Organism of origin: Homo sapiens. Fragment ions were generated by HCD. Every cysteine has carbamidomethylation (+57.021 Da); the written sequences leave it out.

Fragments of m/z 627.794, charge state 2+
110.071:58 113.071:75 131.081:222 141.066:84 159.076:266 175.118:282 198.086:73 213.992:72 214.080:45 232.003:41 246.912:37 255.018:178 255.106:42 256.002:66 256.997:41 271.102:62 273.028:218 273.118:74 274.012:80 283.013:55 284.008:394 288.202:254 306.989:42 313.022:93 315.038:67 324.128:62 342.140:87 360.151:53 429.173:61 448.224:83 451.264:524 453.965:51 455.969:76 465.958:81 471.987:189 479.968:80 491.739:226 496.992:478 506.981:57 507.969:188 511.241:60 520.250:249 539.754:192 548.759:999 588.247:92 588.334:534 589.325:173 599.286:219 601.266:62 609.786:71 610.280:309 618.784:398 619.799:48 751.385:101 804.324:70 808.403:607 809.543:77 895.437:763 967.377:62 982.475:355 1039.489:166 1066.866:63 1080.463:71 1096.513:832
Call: GTGGSSGYHYLR
Conf.: 99%
Molecular formula: C54H79N17O18
Monoisotopic mass: 1253.5789 Da
Cleavages seen: 10 of 11
Observed mass: 1253.573 Da
Residues the ladder does not order: Y8-H9
Marked peaks: 175.118 -> y1; 288.202 -> y2; 451.264 -> y3; 751.385 -> y5; 808.403 -> y6; 895.437 -> y7; 448.224 -> y7²⁺; 982.475 -> y8; 491.739 -> y8²⁺; 1039.489 -> y9; 520.250 -> y9²⁺; 1096.513 -> y10; 548.759 -> y10²⁺; 599.286 -> y11²⁺; 159.076 -> b2; 273.118 -> b4; 360.151 -> b5; 804.324 -> b9; 967.377 -> b10; 1080.463 -> b11; 511.241 -> y9-H2O²⁺; 539.754 -> y10-H2O²⁺; 141.066 -> b2-H2O; 198.086 -> b3-H2O; 255.106 -> b4-H2O; 342.140 -> b5-H2O; 429.173 -> b6-H2O; 131.081 -> a2; 618.784 -> parent-H2O²⁺; 110.071 -> Imm-H